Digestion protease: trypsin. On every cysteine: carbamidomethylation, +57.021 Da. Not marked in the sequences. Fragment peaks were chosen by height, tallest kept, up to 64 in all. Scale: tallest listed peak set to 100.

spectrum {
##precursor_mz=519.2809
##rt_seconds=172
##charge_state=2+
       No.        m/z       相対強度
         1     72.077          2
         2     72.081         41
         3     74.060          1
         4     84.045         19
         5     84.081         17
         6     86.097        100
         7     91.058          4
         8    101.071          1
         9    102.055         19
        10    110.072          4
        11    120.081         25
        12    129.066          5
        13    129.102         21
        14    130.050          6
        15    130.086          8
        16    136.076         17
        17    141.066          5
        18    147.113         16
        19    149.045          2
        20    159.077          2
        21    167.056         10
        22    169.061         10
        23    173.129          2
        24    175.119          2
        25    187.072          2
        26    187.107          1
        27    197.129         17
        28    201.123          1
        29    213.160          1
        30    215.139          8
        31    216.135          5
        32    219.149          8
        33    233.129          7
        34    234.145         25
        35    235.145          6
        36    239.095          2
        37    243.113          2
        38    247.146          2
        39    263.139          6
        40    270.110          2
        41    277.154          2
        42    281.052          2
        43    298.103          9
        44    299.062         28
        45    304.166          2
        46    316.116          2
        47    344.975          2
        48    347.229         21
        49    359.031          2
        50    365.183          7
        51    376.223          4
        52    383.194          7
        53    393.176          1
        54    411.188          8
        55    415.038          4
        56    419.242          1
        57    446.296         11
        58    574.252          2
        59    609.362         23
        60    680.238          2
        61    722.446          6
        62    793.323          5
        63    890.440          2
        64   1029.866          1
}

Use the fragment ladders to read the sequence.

Precursor m/z 519.2809 at 2+ works out to 1036.547 Da neutral mass.

y series, C-terminal end first, starting from the mass of water plus a proton (19.018):
y1 147.113: +128.095 = K
y2 234.145: +87.032 = S
y3 347.229: +113.084 = L/I
y4 446.296: +99.067 = V
y5 609.362: +163.066 = Y
y6 722.446: +113.084 = L/I
Spacing between the final y ion and MH+: 315.11 = tentatively E + W, order unknown

b series, N-terminal residue first, counted from a proton (1.007):
b 187.072: +186.065 = tentatively W, or A + D, or E + G, order unknown
b 316.116: +129.044 = E

Partial sequence: {186.065}ELYVLSK. L stands for leucine or isoleucine, which have the same mass.

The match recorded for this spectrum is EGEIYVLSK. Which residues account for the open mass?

186.065 Da is EG, whose residues add up to 186.064.
The peptide's calculated mass is 1036.544 Da.

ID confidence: very strong
Assignments: 86.097 immonium L/I | 72.081 immonium V | 234.145 y2 | 609.362 y5 | 129.102 y1-H2O | 347.229 y3 | 84.045 immonium E-H2O | 102.055 a1 | 84.081 immonium K-NH3 | 136.076 immonium Y | 147.113 y1 | 446.296 y4 | 169.061 b2-H2O | 298.103 b3-H2O | 411.188 b4-H2O | 215.139 y4-NH3²⁺ | 130.086 y1-NH3 | 235.145 internal YV-CO | 722.446 y6 | 263.139 internal YV | 216.135 y2-H2O | 376.223 internal IYV | 159.077 a2 | 187.072 b2 | 574.252 b5-H2O | 173.129 internal LS-CO | 316.116 b3 | 277.154 internal IY | 201.123 internal LS | 213.160 internal VL